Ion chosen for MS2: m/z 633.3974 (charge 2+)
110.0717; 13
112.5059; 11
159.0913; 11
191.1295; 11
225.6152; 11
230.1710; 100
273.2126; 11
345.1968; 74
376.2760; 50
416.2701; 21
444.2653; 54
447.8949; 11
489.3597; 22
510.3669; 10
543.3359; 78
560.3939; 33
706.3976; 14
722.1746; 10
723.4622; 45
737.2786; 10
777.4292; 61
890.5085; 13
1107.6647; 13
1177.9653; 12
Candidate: [+229.1629]-DVVYALK[+229.1629]
Estimated probability: 0.99
Alternatives: none
PTMs: a TMT 6/10/11-plex tag on the N-terminus and a TMT 6/10/11-plex tag on K7 | Chemical formula: C54[13C]8H102N10[15N]2O15 | Monoisotopic mass: 1264.7797 Da | Cleavages seen: 6 of 6 | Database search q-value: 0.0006 | Source protein: Histone H4 (H4C1, P62805) | Position in protein: 86-92 | Taxon: Homo sapiens | Specificity: one end was not made by the enzyme
Matched peaks: whole tag at 230.1710, b1 at 345.1968, y1 at 376.2760, a2 at 416.2701, b2 at 444.2653, y2 at 489.3597, b3 at 543.3359, y3 at 560.3939, b4 at 706.3976, y4 at 723.4622, b5 at 777.4292, b6 at 890.5085

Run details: The sample was prepared from Homo sapiens. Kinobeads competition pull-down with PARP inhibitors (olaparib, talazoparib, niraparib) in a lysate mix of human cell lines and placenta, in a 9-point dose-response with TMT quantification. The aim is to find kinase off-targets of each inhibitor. Lysate mix (HEK293, K-562, placenta, HepG2) incubated with kinobeads and inhibitor dose series (30 uM start, 5-fold dilution); TMT labelled, no offline fractionation, Orbitrap LC-MS/MS. Digestion was done with trypsin.